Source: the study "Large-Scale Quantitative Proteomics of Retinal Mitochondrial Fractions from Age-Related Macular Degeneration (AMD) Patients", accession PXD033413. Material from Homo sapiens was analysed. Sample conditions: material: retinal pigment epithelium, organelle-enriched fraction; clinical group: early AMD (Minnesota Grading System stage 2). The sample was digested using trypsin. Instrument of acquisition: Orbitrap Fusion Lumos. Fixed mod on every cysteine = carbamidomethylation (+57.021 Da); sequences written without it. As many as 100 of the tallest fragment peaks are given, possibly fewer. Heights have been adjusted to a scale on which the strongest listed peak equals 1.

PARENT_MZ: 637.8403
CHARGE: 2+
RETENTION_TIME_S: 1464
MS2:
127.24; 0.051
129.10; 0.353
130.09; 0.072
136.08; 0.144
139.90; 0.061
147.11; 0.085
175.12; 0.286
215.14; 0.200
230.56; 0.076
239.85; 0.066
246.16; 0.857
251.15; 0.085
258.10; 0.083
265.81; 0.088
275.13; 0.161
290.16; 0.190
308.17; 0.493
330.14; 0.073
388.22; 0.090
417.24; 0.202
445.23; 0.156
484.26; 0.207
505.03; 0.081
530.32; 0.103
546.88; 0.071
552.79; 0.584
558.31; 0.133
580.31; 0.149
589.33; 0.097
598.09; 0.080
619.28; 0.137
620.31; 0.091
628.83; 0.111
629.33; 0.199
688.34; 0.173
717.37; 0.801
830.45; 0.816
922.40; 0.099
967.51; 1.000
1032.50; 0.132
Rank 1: AVHHLHYIER
How sure: almost certain
Alternative assignments: none
Modifications: none | Precursor error: -1.5 ppm | Share of listed intensity explained: 65% | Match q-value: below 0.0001 | From protein: Small ribosomal subunit protein uS5m (MRPS5, P82675) | Residues: 275-284 | Observed mass: 1273.666 Da | Residues whose order the peaks leave open: A1-V2, Y7-E9
Peak annotations: {"y7": 967.51, "y6": 830.45, "y5": 717.37, "y8^2+": 552.79, "b3": 308.17, "y1": 175.12, "y7^2+": 484.26, "a4": 417.24, "p-NH3^2+": 629.33, "b3-H2O": 290.16, "internal HH": 275.13, "b4": 445.23, "y4": 580.31, "immonium Y": 136.08, "b5": 558.31, "p-H2O^2+": 628.83, "a5": 530.32, "internal HL": 251.15}